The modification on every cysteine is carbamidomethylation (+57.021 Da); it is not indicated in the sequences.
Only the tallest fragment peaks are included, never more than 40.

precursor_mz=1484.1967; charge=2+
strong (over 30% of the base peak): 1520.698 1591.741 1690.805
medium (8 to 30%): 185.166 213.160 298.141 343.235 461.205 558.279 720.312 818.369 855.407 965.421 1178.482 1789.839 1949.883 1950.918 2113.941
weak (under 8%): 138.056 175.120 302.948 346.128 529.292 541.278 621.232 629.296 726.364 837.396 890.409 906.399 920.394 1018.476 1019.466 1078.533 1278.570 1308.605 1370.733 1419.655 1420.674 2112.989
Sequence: VIETDPAEYCVVAPDTEIFCEGEPVK [high]
Mods: only the fixed ones
Elemental formula: C130H199N29O46S2
Error: +7.5 ppm
What each peak is:
a2	185.166
b2	213.160
internal PAE	298.141
y3	343.235
internal PAEY	461.205
y5	529.292
b5	558.279
internal PAEYC	621.232
b7	726.364
y7	818.369
b8-H2O	837.396
b8	855.407
y8	965.421
b9	1018.476
y9	1078.533
b10	1178.482
y11	1308.605
y13	1520.698
y14	1591.741
y15	1690.805
y16	1789.839
y17	1949.883
y18	2112.989

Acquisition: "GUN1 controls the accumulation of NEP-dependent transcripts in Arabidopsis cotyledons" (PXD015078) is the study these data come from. Biological source: Arabidopsis thaliana. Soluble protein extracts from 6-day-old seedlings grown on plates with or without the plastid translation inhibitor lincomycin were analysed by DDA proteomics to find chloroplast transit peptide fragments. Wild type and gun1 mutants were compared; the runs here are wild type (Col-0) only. Recorded for this sample: strain: Col-0; genotype: wild type; material: seedlings (cotyledons); treatment: lincomycin; time: 6 days after sowing; extract: soluble protein fraction. The sample was digested using trypsin. Acquisition instrument: Q Exactive.